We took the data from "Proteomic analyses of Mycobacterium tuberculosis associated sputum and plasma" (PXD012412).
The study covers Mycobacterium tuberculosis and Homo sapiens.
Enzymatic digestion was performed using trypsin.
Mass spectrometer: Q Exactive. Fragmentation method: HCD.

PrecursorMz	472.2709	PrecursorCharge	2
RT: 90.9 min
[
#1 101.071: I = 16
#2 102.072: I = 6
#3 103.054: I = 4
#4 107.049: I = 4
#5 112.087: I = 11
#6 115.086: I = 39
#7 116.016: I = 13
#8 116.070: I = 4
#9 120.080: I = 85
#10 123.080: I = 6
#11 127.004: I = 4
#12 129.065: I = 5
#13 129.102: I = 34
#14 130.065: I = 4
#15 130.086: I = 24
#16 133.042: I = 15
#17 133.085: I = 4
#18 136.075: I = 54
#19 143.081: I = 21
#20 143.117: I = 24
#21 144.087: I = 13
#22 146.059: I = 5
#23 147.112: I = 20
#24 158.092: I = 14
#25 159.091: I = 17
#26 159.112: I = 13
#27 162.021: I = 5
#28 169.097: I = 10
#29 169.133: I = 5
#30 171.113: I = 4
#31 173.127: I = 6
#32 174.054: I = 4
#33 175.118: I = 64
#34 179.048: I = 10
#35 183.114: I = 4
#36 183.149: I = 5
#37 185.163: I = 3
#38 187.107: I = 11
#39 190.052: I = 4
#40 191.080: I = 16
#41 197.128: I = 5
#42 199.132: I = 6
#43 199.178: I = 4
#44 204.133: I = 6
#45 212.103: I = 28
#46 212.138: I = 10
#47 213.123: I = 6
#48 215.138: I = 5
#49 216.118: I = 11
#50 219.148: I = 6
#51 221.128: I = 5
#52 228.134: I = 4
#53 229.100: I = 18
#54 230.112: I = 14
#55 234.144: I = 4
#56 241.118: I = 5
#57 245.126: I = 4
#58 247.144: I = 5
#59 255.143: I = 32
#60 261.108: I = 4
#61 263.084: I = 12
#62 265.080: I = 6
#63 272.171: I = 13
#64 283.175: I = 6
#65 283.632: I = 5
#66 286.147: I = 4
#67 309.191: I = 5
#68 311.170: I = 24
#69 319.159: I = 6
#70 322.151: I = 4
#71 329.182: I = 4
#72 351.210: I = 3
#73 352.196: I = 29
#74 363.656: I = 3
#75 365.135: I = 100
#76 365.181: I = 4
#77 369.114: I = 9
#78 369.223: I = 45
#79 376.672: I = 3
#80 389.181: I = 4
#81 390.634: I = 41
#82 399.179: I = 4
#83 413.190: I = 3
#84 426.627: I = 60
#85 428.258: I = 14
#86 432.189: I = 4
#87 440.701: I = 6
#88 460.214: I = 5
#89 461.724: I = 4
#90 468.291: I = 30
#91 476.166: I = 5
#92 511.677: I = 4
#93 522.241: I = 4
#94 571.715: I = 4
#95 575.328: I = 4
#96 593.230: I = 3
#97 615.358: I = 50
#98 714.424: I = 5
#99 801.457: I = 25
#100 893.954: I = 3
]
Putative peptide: [Carbamyl]-VSVFVPPR
Assignment confidence: 0.90
Theoretical neutral mass: 942.5287 Da
Intensity explained: 39%
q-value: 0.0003
Precursor neutral mass: 942.527 Da
Order not shown by the fragments: none
Peak assignments: 112.087 (immonium R-NH3), 115.086 (a1), 120.080 (immonium F), 143.081 (b1), 158.092 (y1-NH3), 175.118 (y1), 212.103 (b2-H2O), 230.112 (b2), 255.143 (y2-NH3), 272.171 (y2), 311.170 (b3-H2O), 329.182 (b3), 351.210 (y3-H2O), 352.196 (y3-NH3), 369.223 (y3), 468.291 (y4), 615.358 (y5), 714.424 (y6), 801.457 (y7)